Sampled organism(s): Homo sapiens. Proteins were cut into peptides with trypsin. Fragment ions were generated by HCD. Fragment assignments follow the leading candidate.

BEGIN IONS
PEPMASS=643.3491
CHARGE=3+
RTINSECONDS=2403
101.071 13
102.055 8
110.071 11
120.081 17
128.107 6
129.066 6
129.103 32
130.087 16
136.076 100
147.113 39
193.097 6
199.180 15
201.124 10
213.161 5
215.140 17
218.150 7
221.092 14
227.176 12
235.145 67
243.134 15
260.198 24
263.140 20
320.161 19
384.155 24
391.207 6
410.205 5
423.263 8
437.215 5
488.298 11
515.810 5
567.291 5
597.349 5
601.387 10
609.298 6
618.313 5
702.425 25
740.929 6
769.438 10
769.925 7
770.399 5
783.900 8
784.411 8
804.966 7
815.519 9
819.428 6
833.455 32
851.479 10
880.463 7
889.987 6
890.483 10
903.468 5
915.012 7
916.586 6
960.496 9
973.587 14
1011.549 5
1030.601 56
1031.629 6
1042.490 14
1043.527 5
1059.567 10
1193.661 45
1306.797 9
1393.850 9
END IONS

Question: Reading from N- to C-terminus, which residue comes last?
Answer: K = lysine.

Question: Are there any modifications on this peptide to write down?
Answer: Modifications to report: none.

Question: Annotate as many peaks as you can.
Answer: int GA-28 101.07 | int GA 129.07 | y1-18 129.10 | y1-17 130.09 | Imm-Y 136.08 | y1 147.11 | int YG-28 193.10 | int SL 201.12 | int TI 215.14 | int YG 221.09 | a2 235.15 | b2 263.14 | b3 320.16 | y4 488.30 | y10^2+ 515.81 | y5 601.39 | y6 702.43 | y7 815.52 | y17^2+ 833.46 | y9 973.59 | y10 1030.60 | y11 1193.66

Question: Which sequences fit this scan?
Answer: VYGAGSSLYGGTITINARK
Conf.: confident